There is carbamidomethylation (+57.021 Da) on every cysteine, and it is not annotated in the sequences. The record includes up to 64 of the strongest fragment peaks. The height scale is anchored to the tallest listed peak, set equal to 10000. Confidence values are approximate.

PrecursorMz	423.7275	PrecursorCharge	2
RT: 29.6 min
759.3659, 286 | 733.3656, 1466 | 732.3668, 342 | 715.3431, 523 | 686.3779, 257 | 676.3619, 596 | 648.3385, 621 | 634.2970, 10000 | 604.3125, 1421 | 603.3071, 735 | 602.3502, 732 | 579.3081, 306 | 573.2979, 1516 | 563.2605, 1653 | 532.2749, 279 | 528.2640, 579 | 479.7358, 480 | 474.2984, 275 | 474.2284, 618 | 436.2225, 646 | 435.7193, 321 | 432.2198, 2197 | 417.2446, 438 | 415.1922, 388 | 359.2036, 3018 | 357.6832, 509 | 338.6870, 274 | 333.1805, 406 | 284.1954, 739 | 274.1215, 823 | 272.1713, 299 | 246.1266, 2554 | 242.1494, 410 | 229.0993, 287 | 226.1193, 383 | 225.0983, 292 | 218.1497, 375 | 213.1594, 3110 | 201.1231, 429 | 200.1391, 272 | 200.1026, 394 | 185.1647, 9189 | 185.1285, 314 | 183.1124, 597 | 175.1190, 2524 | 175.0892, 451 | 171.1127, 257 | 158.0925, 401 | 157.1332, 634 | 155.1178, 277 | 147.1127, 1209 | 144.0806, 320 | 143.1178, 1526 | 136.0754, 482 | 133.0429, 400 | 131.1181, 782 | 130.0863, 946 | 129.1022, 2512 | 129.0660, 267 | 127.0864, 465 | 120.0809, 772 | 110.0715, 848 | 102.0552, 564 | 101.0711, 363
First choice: LVAMGAER
Posterior probability: 0.99
Mods: none; Mass error: -2.9 ppm; Cleavages seen: 5 of 7; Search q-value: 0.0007; Source protein: NADP-dependent oxidoreductase domain-containing protein (AXG93_2891s1570, A0A176WPC2); Protein positions: 246-253; Protein's organism: Marchantia polymorpha
Fragment annotation: {"internal-GA-CO": 101.0711, "immonium E": 102.0552, "internal-GA": 129.0660, "internal-VA-CO": 143.1178, "y1-NH3+": 158.0925, "internal-VA": 171.1127, "y1+": 175.1190, "a2+": 185.1647, "b2+": 213.1594, "b3+": 284.1954, "y4-NH3+": 415.1922, "y4+": 432.2198, "y5+": 563.2605, "y6+": 634.2970, "y7+": 733.3656}

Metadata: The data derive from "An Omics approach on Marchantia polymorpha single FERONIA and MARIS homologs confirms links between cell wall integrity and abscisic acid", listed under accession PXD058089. Sample from Marchantia polymorpha. Experimental condition: run type: fraction series; material: thallus with rhizoids; pooled conditions: Tak-1, Tak-2, Mpfer-1, Mpmri-1; extract: strong cation exchange fractionation; fraction: SCX fraction 6. For digestion, trypsin was used. Spectra were recorded on Q Exactive Plus using HCD fragmentation.